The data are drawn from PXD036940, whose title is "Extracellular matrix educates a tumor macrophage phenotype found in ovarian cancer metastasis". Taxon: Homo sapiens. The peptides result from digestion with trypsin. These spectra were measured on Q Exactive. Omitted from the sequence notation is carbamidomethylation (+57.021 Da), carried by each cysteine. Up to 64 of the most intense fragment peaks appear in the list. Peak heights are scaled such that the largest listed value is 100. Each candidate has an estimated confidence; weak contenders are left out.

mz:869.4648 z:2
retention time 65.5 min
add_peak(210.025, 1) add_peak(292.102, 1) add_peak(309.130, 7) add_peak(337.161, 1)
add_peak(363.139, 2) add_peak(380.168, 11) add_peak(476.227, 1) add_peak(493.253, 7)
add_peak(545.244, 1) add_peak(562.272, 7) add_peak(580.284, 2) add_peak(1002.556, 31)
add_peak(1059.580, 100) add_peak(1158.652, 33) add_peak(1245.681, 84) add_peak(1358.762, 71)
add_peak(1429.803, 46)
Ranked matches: no reliable match